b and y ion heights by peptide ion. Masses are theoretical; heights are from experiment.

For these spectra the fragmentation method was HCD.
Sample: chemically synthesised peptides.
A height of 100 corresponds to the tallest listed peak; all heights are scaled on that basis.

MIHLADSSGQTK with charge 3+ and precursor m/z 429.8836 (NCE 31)
147.1128;31 <y1>
248.1605;93 <y2>
260.6399;4 <y5^2>
283.6596;2 <b5^2>
341.1731;8 <b6^2>
376.2191;3 <y3>
382.1907;100 <b3>
433.2405;93 <y4>
495.2748;27 <b4>
520.2725;81 <y5>
522.2595;14 <y10^2>
566.3119;17 <b5>
607.3046;44 <y6>
681.3389;27 <b6>
722.3315;28 <y7>
768.3709;9 <b7>
793.3687;23 <y8>
906.4527;20 <y9>

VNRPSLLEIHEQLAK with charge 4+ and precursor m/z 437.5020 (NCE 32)
147.1128;75 <y1>
218.1499;40 <y2>
331.2340;14 <y3>
363.2007;100 <y6^2>
370.2197;14 <b3>
419.7427;50 <y7^2>
459.2926;18 <y4>
484.2640;14 <y8^2>
511.9631;11 <y13^3>
540.8060;23 <y9^2>
549.9774;86 <y14^3>
554.3045;38 <b5>
588.3351;63 <y5>
644.8541;10 <b11^2>
667.3886;25 <b6>
689.3904;6 <y12^2>
725.3940;83 <y6>
838.4781;25 <y7>
909.5153;7 <b8>
967.5208;18 <y8>
1080.6047;6 <y9>

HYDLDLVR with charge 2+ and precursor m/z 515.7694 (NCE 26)
175.1190;16 <y1>
274.1874;2 <y2>
301.1295;67 <b2>
387.2714;31 <y3>
416.1565;10 <b3>
428.7136;1 <b7^2>
447.2400;1 <y7^2>
502.2984;7 <y4>
529.2405;4 <b4>
615.3824;23 <y5>
644.2675;20 <b5>
730.4094;100 <y6>
757.3515;6 <b6>
856.4199;6 <b7>
893.4727;96 <y7>